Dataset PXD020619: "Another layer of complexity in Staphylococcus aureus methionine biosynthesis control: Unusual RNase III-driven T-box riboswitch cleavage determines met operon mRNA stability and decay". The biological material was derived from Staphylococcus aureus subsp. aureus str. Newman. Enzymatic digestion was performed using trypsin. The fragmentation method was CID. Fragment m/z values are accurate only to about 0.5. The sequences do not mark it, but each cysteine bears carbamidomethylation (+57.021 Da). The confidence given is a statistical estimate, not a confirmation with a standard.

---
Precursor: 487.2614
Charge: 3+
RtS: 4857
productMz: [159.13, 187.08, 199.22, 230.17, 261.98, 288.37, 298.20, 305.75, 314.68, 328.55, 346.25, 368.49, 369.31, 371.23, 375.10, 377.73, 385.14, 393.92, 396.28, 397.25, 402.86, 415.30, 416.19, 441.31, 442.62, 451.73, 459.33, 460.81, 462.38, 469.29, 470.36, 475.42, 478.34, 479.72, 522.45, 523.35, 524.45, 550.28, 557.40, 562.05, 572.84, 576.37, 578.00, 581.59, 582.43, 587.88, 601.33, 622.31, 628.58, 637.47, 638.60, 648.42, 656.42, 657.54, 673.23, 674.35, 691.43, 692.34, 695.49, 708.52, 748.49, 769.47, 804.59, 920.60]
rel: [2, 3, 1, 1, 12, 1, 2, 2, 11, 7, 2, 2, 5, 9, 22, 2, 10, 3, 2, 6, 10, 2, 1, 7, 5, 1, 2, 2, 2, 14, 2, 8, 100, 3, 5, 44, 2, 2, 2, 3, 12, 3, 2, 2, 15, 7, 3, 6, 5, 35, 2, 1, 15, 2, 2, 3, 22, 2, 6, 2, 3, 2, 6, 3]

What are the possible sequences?
DAVRDVLDNTTLK
Confidence in the match: almost certain, 99%

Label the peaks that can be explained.
a2: 159.13
b2: 187.08
y6++: 346.25
b7++: 385.14
y7++: 402.86
b5: 557.40
y5: 576.37
y10++: 587.88
y11++: 637.47
b6: 656.42
b6 iso1: 657.54
y6: 691.43
y6 iso1: 692.34
y7: 804.59

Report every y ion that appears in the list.
y5, y6, y7, y10 and y11.

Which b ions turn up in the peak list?
b2, b5, b6 and b7.

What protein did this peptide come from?
Uncharacterized protein (NWMN_1528, A0A0H3K8V5), residues 109 to 121.

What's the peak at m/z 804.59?
The ion y7 gives the peak at m/z 804.59; it corresponds to the last 7 residues (LDNTTLK), charge 1+.